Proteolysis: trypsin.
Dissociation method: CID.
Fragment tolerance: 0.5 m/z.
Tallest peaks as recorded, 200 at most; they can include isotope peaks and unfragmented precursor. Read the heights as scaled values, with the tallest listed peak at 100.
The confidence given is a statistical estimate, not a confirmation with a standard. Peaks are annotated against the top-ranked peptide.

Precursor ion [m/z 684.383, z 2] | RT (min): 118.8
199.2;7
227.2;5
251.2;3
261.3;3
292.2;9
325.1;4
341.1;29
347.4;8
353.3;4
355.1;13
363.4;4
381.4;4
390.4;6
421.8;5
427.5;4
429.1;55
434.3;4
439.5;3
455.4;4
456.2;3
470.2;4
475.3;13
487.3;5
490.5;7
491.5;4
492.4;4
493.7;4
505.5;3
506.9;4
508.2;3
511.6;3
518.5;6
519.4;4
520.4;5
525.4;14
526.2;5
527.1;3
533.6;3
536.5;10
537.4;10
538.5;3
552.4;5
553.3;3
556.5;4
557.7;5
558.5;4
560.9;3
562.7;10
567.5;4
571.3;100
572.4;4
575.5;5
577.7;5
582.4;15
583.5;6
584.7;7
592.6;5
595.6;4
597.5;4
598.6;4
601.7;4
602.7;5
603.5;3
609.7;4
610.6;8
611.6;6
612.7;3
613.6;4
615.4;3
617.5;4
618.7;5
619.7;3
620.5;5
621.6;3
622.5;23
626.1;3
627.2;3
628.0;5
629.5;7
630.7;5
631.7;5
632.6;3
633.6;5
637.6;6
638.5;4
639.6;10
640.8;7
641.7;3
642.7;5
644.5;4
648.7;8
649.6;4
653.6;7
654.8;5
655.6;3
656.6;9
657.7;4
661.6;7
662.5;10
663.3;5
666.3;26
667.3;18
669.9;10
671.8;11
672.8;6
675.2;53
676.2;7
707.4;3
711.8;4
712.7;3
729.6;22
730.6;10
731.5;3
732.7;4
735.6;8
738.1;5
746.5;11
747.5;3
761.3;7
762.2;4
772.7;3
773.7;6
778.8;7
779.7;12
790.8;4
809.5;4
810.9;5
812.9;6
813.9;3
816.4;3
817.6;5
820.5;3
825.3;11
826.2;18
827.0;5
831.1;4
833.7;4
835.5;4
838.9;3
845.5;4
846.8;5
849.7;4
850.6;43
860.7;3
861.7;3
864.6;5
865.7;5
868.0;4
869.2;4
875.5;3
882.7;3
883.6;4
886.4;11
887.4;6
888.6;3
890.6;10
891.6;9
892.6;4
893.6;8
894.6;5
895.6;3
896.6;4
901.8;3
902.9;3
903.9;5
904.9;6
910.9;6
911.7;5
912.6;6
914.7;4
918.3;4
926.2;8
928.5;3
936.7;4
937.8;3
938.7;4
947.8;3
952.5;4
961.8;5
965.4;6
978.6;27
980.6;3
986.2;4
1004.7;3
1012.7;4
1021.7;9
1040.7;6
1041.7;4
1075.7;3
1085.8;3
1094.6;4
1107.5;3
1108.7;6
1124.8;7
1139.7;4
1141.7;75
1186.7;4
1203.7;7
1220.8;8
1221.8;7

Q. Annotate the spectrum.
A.
a(2) 199.2
y(3) 347.4
b(3) 390.4
y(4) 475.3
y(9)^2+ 571.3
b(5)-H2O 615.4
y(5) 622.5
precursor-H2O^2+ 675.2
b(6)-NH3 729.6
b(6)-NH3 M+1 730.6
b(6) 746.5
b(6) M+1 747.5
y(7) 850.6
b(7) 893.6
b(7) M+1 894.6
y(8) 978.6
b(8) 1021.7
b(9) 1108.7
y(9) 1141.7

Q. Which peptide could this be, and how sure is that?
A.
1. LIYQDLFQSIK, probability 99%

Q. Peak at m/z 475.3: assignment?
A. Assignment for m/z 475.3: y(4), i.e. the last 4 residues (QSIK), charge 1+.

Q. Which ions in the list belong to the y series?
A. y3, y4, y5, y7, y8 and y9.

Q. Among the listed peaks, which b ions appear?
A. b3, b6, b7, b8 and b9.